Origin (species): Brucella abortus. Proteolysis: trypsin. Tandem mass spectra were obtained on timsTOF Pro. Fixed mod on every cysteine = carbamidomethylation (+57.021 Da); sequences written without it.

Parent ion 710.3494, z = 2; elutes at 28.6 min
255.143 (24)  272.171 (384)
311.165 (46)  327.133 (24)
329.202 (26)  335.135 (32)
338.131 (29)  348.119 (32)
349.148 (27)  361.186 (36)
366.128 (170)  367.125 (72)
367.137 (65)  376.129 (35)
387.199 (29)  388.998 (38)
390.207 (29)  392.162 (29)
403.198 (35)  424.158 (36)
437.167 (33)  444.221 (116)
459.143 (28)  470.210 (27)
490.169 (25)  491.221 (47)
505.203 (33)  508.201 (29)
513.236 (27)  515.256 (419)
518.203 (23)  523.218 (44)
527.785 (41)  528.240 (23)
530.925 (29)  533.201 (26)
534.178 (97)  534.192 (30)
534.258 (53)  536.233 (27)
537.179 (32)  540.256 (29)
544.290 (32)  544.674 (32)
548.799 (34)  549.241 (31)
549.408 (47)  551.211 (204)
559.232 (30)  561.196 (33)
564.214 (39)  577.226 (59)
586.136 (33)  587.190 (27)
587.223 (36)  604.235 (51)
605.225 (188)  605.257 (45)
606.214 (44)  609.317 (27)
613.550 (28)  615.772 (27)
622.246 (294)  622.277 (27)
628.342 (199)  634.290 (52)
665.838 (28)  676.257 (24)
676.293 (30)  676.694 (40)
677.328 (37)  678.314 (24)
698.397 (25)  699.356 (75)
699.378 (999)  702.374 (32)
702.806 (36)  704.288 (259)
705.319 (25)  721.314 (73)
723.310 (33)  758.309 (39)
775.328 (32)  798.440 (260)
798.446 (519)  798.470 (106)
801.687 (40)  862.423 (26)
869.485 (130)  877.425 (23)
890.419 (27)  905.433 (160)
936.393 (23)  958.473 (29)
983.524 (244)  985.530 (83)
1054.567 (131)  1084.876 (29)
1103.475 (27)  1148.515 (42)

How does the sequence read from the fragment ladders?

The precursor ion at m/z 710.3494 carries charge 2+, so its neutral mass is 1418.684 Da.

From a start of water plus a proton (19.018), the y ions read from the C-terminal end:
y2 272.171: +253.153 = a gap that fits P + R (order open)
y3 387.199: +115.028 = D
y4 444.221: +57.022 = G
y5 515.256: +71.035 = A
y6 628.342: +113.086 = L/I
y7 699.378: +71.036 = A
y8 798.446: +99.068 = V
y9 869.485: +71.039 = A
y10 983.524: +114.039 = N
y11 1054.567: +71.043 = A
Subtract the last y ion from the whole peptide (MH+): 365.12 = a gap of unknown composition

b series, read from the N-terminus, beginning at a proton (1.007):
b? 366.128: +365.121 = a gap of unknown composition
b? 437.167: +71.039 = A
b? 551.211: +114.044 = N
b? 622.246: +71.035 = A
b? 721.314: +99.068 = V
b? 905.433: +184.119 = a gap that fits A + L/I (order open)
b? 1148.515: +243.082 = a gap that fits D + Q, or E + N, or G + W (order open)
Subtracting water and the last b ion from MH+: 253.17 = a gap that fits P + R (order open)

These singly charged ions give only part of the sequence: [365.121]ANAVALAGD[253.153]. L stands for leucine or isoleucine, which have the same mass.

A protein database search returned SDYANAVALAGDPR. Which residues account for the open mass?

- SDY: calculated 365.122, observed 365.121
- PR: calculated 253.154, observed 253.153
The peptide's calculated mass is 1418.679 Da.

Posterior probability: 99%
What each peak is: y7 at 699.378, y8 at 798.446, y5 at 515.256, y2 at 272.171, b6 at 622.246, b7-NH3 at 704.288, y10 at 983.524, b5 at 551.211, y6 at 628.342, b6-NH3 at 605.225, b3 at 366.128, b9 at 905.433, y11 at 1054.567, y9 at 869.485, y4 at 444.221, b5-NH3 at 534.178, b7 at 721.314, b6-H2O at 604.235, a5 at 523.218, b12 at 1148.515, y11(2+) at 527.785, b4 at 437.167, b3-H2O at 348.119, b8-NH3 at 775.328, y3 at 387.199, a3 at 338.131, b10-H2O at 958.473, int(YAN) at 349.148, y12(2+) at 609.317, b5-H2O at 533.201, y2-NH3 at 255.143